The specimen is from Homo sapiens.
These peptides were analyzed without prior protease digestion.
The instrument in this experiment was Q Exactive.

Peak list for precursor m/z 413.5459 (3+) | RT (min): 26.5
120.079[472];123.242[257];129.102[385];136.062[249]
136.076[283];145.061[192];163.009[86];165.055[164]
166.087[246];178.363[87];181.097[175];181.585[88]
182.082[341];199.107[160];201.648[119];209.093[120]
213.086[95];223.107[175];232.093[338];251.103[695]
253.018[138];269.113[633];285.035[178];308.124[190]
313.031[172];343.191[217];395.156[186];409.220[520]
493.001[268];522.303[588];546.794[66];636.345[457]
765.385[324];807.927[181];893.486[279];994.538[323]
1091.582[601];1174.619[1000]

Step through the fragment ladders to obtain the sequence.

At charge 3+, a precursor m/z of 413.5459 gives a neutral mass of 1237.616 Da.

Series: y; read from: C-terminus; start: water plus a proton (19.018):
y1 166.087: +147.069 = F
y3 409.220: +243.133 = possibly D + K, or R + S
y4 522.303: +113.083 = L/I
y5 636.345: +114.042 = N
y6 765.385: +129.040 = E
y7 893.486: +128.101 = K
y8 994.538: +101.052 = T
y9 1091.582: +97.044 = P
The last y ion falls 147.04 short of MH+, which corresponds to M(+15.99)

Sequence with mass gaps: M(+15.99)PTKENL[gap 243.133]F. Each L may be isoleucine.

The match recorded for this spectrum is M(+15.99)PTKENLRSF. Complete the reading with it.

RS accounts for the 243.133 gap (calc. 243.133).
Whole peptide: calculated 1237.613 Da, measured 1237.616.

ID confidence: firm
Matched peaks: 1091.582 is y9, 522.303 is y4, 409.220 is y3, 120.079 is immonium F, 636.345 is y5, 765.385 is y6, 994.538 is y8, 893.486 is y7, 166.087 is y1, 181.097 is b2-CH4SO